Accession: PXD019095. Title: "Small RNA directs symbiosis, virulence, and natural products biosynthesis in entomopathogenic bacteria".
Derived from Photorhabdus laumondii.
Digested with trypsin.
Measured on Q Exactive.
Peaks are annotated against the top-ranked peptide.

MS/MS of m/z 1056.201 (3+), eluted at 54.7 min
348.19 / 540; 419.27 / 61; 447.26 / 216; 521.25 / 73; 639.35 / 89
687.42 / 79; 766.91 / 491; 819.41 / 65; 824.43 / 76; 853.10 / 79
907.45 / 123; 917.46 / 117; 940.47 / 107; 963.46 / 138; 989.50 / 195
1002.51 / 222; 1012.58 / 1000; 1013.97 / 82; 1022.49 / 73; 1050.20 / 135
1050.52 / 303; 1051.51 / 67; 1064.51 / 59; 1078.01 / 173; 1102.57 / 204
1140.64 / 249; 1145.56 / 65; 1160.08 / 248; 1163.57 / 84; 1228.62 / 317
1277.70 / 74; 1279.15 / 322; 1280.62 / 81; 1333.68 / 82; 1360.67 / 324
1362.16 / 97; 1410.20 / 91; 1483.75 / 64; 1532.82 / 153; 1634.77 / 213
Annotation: 1012.58 -> y9; 348.19 -> b3; 766.91 -> y14++; 1360.67 -> y25++; 1279.15 -> y24++; 1228.62 -> y23++; 1050.52 -> precursor-H2O+++ M+1; 1140.64 -> y10; 1160.08 -> y22++; 1002.51 -> y19++; 447.26 -> b4; 1634.77 -> b15; 1102.57 -> y21++; 989.50 -> y27+++; 1078.01 -> b20++; 1532.82 -> y14; 963.46 -> b8; 1050.20 -> precursor-H2O+++; 917.46 -> y17++; 940.47 -> y26+++; 1410.20 -> y26++; 639.35 -> y11++; 1163.57 -> b10; 1333.68 -> b12; 1013.97 -> b19++; 687.42 -> y6; 824.43 -> y15++; 1277.70 -> y11; 1145.56 -> b10-H2O; 1483.75 -> y27++; 419.27 -> a4
Assignment: SIFVYTHDSIGLGEDGPTHQPVEQLASLR
Reliability: 99%
Molecular formula: C140H216N38O46
Monoisotopic mass: 3165.5731 Da
Intensity explained: 90%
Backbone bonds with an ion: 15 of 28
Organism: Photorhabdus laumondii
Precursor neutral mass: 3165.581 Da
Residues whose order the peaks leave open: S1-I2, S9-I10, G11-L12, G13-E14, G16-T18, P21-E23, Q24-R29